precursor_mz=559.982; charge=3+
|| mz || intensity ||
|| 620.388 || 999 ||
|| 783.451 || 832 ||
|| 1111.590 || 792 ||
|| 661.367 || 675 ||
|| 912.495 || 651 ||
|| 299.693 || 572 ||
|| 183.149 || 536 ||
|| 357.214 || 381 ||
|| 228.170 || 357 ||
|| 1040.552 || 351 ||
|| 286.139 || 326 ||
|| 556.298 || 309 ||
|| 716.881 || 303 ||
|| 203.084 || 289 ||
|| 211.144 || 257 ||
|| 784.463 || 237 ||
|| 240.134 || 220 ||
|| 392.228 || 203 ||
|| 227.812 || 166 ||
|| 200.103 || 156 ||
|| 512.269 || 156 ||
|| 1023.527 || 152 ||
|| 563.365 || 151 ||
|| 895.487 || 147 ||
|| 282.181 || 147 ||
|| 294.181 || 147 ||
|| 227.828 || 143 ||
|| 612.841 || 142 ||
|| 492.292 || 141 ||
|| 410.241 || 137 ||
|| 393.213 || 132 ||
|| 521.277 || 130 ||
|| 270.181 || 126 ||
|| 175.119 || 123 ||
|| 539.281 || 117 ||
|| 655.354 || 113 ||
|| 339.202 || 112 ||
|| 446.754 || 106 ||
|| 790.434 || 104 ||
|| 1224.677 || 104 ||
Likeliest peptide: VKEPIAQEYGFLRK
Confidence in the match: 99%
Lower-ranked matches: none
Elemental formula: C78H124N20O21 | Theoretical neutral mass: 1676.9250 Da | Intensity explained: 68% | Bonds covered: 9 of 13 | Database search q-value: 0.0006 | Precursor neutral mass: 1676.924 Da
Annotation: 200.103 [internal AQ], 211.144 [b2-NH3], 228.170 [b2], 282.181 [internal PIA], 339.202 [b3-H2O], 357.214 [b3], 392.228 [y6^2], 410.241 [internal PIAQ], 512.269 [y8-NH3^2], 539.281 [internal PIAQE], 556.298 [y9^2], 563.365 [y4], 612.841 [y10^2], 620.388 [y5], 661.367 [y11^2], 716.881 [y12-H2O^2], 783.451 [y6], 895.487 [b8], 912.495 [y7], 1023.527 [y8-NH3], 1040.552 [y8], 1111.590 [y9], 1224.677 [y10]

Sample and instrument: Bacterial colonies isolated from retail chicken meat, screened with a chromogenic hippuricase assay for Campylobacter jejuni, were analysed by shotgun proteomics to verify species identity. Isolates with both positive and negative enzymatic results were included. The digestion used trypsin. Instrument for these spectra: Orbitrap Exploris 240.